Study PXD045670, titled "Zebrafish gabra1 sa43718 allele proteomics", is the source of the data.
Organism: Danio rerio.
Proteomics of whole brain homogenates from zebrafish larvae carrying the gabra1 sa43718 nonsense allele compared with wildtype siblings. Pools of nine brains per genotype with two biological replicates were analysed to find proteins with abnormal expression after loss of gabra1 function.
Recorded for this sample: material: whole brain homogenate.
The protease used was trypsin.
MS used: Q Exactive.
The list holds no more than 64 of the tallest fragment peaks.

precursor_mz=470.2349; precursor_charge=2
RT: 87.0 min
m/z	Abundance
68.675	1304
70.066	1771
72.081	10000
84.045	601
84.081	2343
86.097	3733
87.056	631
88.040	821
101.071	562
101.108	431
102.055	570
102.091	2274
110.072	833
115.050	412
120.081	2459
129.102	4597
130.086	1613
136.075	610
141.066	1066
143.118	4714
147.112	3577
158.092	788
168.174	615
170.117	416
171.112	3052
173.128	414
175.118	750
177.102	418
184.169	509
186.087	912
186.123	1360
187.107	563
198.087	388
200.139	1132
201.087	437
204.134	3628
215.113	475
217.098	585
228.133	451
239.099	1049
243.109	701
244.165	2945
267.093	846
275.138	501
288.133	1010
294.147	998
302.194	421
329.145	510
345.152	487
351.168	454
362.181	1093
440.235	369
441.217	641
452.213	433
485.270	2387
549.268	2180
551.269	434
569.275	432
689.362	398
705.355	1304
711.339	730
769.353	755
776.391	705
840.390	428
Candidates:
1. VAAEQFM[Oxidation]K (0.99)
PTMs: oxidation on M7 | Molecular formula: C41H66N10O13S | Calculated mass: 938.4532 Da | Mass error: +2.2 ppm | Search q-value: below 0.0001 | Source protein: BAG family molecular chaperone regulator 1 (bag1, A5PLC6) | Position in protein: 141-148 | Neutral mass: 938.455 Da | Order not fixed by the main ion series: A3-E4
Peaks accounted for: 72.081 -> imm(V) | 84.045 -> imm(E-H2O) | 84.081 -> imm(K-NH3) | 101.071 -> imm(Q) | 101.108 -> imm(K) | 102.055 -> imm(E) | 120.081 -> imm(F) | 129.102 -> y1-H2O | 130.086 -> y1-NH3 | 143.118 -> a2 | 147.112 -> y1 | 171.112 -> b2 | 294.147 -> y2 | 329.145 -> internal-AEQ | 441.217 -> y3 | 569.275 -> y4 | 705.355 -> y6-CH4SO | 769.353 -> y6 | 776.391 -> y7-CH4SO | 840.390 -> y7